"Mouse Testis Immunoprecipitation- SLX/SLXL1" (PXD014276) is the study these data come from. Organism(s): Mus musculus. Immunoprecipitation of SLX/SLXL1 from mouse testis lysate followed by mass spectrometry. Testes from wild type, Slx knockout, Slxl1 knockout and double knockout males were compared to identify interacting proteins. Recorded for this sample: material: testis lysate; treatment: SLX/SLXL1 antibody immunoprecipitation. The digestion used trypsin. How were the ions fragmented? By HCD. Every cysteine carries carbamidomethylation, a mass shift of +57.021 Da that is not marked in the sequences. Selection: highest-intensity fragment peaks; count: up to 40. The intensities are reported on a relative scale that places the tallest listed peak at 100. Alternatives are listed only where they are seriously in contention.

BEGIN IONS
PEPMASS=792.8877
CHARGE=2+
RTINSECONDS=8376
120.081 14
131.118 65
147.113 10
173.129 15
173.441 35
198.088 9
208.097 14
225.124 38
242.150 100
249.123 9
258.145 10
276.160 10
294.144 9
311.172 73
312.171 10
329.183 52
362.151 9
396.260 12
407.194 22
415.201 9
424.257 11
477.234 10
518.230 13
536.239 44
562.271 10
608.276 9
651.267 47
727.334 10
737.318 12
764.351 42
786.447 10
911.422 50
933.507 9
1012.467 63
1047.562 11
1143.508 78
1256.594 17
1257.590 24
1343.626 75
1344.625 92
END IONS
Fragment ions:
147.113,y1 +K
407.194,y3 +ME
536.239,y4 +E
651.267,y5 +D
764.351,y6 +L
911.422,y7 +F
1012.467,y8 +T
1143.508,y9 +M
1256.594,y10 +I
1343.626,y11 +S
242.150,b2 +LQ
329.183,b3 +S
258.145,y2-H2O
518.230,y4-H2O
727.334,y12-H2O++
225.124,b2-NH3
311.172,b3-H2O
424.257,b4-H2O
249.123,int TF
477.234,int TFLD
120.081,F immonium
1257.590,y10 isotope
1344.625,y11 isotope
Putative peptide: LQSIMTFLDEMEK
Confidence: 0.99
Other possibilities: none in contention
PTMs: none
Theoretical neutral mass: 1583.7575 Da
Precursor mass error: +2.1 ppm
Explained intensity: 78%
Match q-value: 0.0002
Protein match: Centrosomal protein of 131 kDa (Cep131, Q62036)
Residues: 511-523
Precursor neutral mass: 1583.761 Da
Order not fixed by the main ion series: L1-Q2, M11-E12